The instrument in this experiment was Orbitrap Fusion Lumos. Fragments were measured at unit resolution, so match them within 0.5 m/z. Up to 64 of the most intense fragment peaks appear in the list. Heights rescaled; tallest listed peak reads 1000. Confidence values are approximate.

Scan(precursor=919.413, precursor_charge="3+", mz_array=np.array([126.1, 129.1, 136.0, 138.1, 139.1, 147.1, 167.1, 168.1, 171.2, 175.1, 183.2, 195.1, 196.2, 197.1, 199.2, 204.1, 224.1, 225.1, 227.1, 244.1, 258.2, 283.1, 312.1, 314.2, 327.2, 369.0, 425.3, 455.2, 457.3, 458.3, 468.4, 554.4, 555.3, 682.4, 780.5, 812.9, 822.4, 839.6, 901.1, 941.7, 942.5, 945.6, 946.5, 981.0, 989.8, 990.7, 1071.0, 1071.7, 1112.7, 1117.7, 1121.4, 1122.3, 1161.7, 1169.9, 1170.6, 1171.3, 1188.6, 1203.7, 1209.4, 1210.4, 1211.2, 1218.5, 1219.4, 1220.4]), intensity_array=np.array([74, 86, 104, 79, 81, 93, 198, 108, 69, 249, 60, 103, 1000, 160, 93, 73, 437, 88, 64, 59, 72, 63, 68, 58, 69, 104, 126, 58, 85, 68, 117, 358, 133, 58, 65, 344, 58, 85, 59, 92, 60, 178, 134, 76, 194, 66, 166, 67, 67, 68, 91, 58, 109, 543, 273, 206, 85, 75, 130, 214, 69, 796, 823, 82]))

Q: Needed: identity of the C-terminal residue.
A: It is arginine (R).

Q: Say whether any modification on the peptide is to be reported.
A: Yes, the peptide has phosphorylation on S2.

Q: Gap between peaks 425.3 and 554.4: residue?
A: The spacing comes out at 129.1. That corresponds to glutamate (E), residue mass 129.0.

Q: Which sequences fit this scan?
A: GS(ph)PPPTYSPSMRPTYMSVADEHLR (fairly confident, 95%)

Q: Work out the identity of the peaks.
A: 136.0 immonium Y, 175.1 y1, 224.1 b3-H3PO4, 425.3 y3, 554.4 y4, 555.3 y4 isotope, 682.4 b7-H3PO4, 780.5 b7, 822.4 y7-NH3, 839.6 y7, 945.6 y16²⁺, 1071.0 y18²⁺, 1117.7 b21-H3PO4²⁺, 1121.4 y19²⁺, 1169.9 y20²⁺, 1203.7 y10-NH3, 1218.5 y21²⁺

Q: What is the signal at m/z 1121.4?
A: At m/z 1121.4: y19²⁺, corresponding to the last 19 residues (TYSPSMRPTYMSVADEHLR), charge 2+.

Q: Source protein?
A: Protein tweety homolog 2 (Ttyh2, Q3TH73), residues 503 to 526.